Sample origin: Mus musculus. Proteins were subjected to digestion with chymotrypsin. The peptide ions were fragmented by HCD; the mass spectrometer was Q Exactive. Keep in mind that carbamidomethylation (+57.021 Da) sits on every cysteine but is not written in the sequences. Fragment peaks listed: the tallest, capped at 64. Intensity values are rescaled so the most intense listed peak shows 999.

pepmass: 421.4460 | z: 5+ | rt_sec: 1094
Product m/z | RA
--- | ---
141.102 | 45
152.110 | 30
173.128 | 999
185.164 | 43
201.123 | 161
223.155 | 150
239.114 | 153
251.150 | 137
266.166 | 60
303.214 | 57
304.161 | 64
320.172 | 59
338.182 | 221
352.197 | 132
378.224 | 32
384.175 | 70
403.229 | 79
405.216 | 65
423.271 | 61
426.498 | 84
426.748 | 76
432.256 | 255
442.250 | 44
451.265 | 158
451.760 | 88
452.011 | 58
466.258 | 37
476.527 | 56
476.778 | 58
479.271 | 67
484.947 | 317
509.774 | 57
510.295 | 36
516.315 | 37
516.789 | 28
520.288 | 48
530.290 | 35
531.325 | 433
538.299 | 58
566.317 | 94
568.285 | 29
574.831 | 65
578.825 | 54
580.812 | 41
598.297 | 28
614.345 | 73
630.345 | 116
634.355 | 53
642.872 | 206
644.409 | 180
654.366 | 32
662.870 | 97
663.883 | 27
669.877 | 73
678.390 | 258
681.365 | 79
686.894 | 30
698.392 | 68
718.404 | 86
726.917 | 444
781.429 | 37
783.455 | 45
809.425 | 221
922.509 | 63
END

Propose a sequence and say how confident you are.
SLVTHIPAGARDIQIVERK (99%)

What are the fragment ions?
y2++ 152.110
a2 173.128
b2 201.123
int HI-CO 223.155
int TH 239.114
int HI 251.150
y4++ 266.166
y2 303.214
int VTH-H2O 320.172
int VTH 338.182
int THI 352.197
y6-NH3++ 378.224
y3 432.256
int LVTH 451.265
y13+++ 484.947
b5-H2O 520.288
y4 531.325
b5 538.299
int PAGARD 568.285
y11-NH3++ 634.355
y11++ 642.872
y5 644.409
y12-NH3++ 669.877
y12++ 678.390
y13-NH3++ 718.404
y13++ 726.917
y14++ 783.455

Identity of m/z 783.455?
The identity of the m/z 783.455 peak is y14++: the last 14 residues (IPAGARDIQIVERK), charge 2+.

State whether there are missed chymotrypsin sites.
1, after L2.

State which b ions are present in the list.
b2 and b5.